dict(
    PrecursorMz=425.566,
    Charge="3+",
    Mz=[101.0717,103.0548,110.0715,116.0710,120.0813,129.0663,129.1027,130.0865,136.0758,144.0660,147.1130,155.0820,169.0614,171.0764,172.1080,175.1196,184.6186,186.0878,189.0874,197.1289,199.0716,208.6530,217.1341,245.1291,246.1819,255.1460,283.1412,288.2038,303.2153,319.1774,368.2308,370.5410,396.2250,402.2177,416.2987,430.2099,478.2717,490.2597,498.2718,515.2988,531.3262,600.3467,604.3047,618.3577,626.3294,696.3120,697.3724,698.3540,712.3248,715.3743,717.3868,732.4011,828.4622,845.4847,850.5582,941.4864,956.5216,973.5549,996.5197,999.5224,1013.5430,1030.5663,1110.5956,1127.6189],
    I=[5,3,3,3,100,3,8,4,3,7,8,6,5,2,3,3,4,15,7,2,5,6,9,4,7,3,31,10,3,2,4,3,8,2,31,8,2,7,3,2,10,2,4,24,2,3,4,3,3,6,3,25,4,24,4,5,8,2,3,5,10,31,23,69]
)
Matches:
  FPGQLNSDLRK 99%
Modified residues: none
Molecular formula: C56H91N17O17
Calculated monoisotopic mass: 1273.6779 Da
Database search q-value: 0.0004
Protein match: Tubulin beta chain (TB927.1.2330, Q4GYY6)
Location: 242-252
Protein's organism: Trypanosoma brucei
Residues the ladder does not order: G3-Q4
Peak annotations: 147.1130 = y1 | 303.2153 = y2 | 416.2987 = y3 | 208.6530 = y3++ | 531.3262 = y4 | 618.3577 = y5 | 732.4011 = y6 | 845.4847 = y7 | 1030.5663 = y9 | 1127.6189 = y10 | 245.1291 = b2 | 430.2099 = b4 | 129.1027 = y1-H2O | 130.0865 = y1-NH3 | 600.3467 = y5-H2O | 715.3743 = y6-NH3 | 828.4622 = y7-NH3 | 956.5216 = y8-NH3 | 478.2717 = y8-H2O++ | 1013.5430 = y9-NH3 | 1110.5956 = y10-NH3 | 217.1341 = a2 | 402.2177 = a4 | 155.0820 = internal PG | 186.0878 = internal GQ | 283.1412 = internal PGQ | 396.2250 = internal PGQL | 101.0717 = imm Q | 120.0813 = imm F

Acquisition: Taxon: Trypanosoma brucei. Sample conditions: material: cells; time: bloodstream form. The protease used was trypsin. Instrument = Q Exactive. These are deconvoluted peaks, so an ion of higher charge, the precursor included, can appear at its 1+ m/z.